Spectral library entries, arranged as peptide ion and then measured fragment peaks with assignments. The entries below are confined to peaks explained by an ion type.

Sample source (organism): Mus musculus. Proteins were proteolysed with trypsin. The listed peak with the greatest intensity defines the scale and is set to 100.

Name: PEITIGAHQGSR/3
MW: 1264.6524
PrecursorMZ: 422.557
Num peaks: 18
101.0715 15 immonium Q
102.0553 34 immonium E
110.0716 61 immonium H
158.0923 14 y1-NH3
175.1188 56 y1
199.1077 63 a2
227.1022 62 b2
292.6488 30 y5²⁺
319.1726 27 y3
356.6784 30 y7²⁺
390.2091 60 y11³⁺
447.2300 43 y4
463.7429 28 y9²⁺
520.2842 13 y10²⁺
655.3270 16 y6
712.3484 100 y7
825.4335 32 y8
926.4828 31 y9
Probability: 0.99

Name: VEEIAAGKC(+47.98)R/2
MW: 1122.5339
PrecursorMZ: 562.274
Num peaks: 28
102.0553 8 immonium E
158.0927 5 y1-NH3
175.1190 73 y1
185.1281 5 int IA
186.1240 4 int GK
201.1232 63 a2
215.1389 15 int EI-CO
229.1181 81 b2
241.0809 4 int EE-H2O
243.1344 6 int EI
259.0927 18 int EE
291.6365 7 y5²⁺
296.1590 4 int EIA-H2O
314.1714 4 int EIA
326.1128 67 y2
327.1554 12 y6²⁺
354.1647 9 int EEI-H2O
358.1607 72 b3
372.1759 8 int EEI
383.6952 4 y7²⁺
454.2065 18 y3
471.2452 5 b4
511.2290 73 y4
582.2660 92 y5
653.3028 100 y6
766.3878 22 y7
877.4262 10 y8-H2O
895.4215 8 y8
Probability: 0.90